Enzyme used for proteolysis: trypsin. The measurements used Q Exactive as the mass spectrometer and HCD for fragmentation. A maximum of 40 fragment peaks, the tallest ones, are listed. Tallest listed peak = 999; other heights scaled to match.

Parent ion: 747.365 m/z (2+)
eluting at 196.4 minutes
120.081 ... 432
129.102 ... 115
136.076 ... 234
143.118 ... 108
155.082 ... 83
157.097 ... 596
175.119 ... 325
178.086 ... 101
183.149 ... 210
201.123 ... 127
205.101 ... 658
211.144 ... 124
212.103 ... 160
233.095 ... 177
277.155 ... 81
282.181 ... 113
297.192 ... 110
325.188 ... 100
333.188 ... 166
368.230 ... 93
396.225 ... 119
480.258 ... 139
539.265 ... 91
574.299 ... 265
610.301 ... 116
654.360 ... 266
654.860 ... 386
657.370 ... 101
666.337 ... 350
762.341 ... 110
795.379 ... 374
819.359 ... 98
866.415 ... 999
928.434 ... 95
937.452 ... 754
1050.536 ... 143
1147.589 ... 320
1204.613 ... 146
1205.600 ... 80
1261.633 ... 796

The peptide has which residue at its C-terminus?
Residue: arginine (R).

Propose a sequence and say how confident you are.
1. TMGGPLAAEWFSAR [99%]

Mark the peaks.
120.081 Imm-F, 155.082 internal GP, 175.119 y1, 183.149 internal PL-CO, 205.101 a2, 211.144 internal PL, 212.103 internal GGP, 233.095 b2, 282.181 internal PLA, 325.188 internal GGPL, 333.188 y3, 480.258 y4, 539.265 b6-H2O, 574.299 y10^2, 610.301 b7-H2O, 666.337 y5, 795.379 y6, 866.415 y7, 937.452 y8, 1050.536 y9, 1147.589 y10, 1204.613 y11, 1261.633 y12

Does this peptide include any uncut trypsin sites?
No missed cleavages.

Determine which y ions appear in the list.
y1, y3, y4, y5, y6, y7, y8, y9, y10, y11 and y12.

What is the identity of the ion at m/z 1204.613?
The peak at m/z 1204.613 is the ion y11, which here means the last 11 residues (GPLAAEWFSAR), charge 1+.